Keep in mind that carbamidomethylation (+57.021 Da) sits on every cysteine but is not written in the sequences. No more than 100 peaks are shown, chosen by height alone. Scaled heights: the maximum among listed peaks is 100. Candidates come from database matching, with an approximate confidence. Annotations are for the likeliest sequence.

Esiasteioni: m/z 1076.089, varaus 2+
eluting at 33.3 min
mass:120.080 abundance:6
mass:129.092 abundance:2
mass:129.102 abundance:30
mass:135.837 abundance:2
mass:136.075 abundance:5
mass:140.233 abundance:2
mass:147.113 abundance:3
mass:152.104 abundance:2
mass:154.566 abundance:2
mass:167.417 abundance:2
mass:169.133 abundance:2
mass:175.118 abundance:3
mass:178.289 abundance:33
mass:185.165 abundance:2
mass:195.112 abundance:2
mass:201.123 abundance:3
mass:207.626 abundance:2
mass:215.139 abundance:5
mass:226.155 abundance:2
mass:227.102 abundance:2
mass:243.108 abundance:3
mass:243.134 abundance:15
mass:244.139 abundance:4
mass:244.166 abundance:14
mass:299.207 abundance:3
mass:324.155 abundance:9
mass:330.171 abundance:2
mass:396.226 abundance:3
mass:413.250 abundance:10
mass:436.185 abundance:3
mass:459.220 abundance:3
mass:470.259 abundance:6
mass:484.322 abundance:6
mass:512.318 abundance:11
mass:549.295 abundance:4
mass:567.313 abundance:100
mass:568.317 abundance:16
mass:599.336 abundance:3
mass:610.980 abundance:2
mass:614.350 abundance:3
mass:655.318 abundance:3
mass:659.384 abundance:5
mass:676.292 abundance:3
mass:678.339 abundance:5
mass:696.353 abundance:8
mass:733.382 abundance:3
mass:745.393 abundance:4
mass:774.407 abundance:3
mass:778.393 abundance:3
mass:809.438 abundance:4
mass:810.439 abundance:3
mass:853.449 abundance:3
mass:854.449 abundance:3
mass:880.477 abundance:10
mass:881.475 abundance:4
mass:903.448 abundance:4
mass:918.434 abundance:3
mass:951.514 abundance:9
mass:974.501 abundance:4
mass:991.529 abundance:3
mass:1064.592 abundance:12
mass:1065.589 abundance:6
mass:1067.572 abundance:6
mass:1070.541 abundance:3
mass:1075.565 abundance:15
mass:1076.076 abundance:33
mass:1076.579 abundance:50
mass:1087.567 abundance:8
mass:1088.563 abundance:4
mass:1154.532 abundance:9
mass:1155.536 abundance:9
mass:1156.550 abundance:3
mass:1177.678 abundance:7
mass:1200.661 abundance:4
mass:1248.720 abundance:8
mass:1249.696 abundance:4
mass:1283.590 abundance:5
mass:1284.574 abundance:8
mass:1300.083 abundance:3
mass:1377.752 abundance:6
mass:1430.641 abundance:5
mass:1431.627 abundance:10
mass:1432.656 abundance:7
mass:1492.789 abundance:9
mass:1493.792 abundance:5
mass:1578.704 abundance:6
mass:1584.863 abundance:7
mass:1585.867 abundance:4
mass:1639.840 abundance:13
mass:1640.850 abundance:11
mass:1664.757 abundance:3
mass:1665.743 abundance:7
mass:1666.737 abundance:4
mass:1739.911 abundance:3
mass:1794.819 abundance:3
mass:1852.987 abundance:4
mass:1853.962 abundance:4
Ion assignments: y1 147.113 | y2 244.166 | y4 470.259 | y5 567.313 | y6 696.353 | y7 809.438 | y8 880.477 | y9 951.514 | y10 1064.592 | y11 1177.678 | y12 1248.720 | y13 1377.752 | y14 1492.789 | y15 1639.840 | y17 1852.987 | b3 299.207 | b4 413.250 | b5 512.318 | b6 659.384 | b7 774.407 | b8 903.448 | b9 974.501 | b10 1087.567 | b11 1200.661 | b15 1584.863 | y1-H2O 129.102 | y2-H2O 226.155 | y5-H2O 549.295 | y6-H2O 678.339 | b4-NH3 396.226 | b10-NH3 1070.541 | a5 484.322 | precursor-NH3++ 1067.572 | internal PP 195.112 | internal LE-CO 215.139 | internal EP 227.102 | internal LE 243.134 | internal EPP 324.155 | imm(F) 120.080 | internal LE isotope 244.139 | y5 isotope 568.317 | y7 isotope 810.439 | y8 isotope 881.475 | y10 isotope 1065.589 | b10 isotope 1088.563 | y14 isotope 1493.792 | b15 isotope 1585.867 | y15 isotope 1640.850
Putative IDs:
* GLKNVFDEAILAALEPPEPK: firm
Calculated monoisotopic mass: 2150.1623 Da
Share of listed intensity explained: 59%
Bond coverage: 16 of 19
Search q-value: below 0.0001
Protein's organism: Mus musculus
Neutral mass: 2150.163 Da

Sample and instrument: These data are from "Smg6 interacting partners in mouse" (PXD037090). Species: Mus musculus. Sample conditions: material: chromatoid body from testis; genotype: Smg6 germ-cell conditional knockout (Ngn3-Cre); extract: DDX4 immunoprecipitation (chromatoid body isolation). Digestion protease: trypsin. Spectra from LTQ Orbitrap Elite, fragmentation method HCD.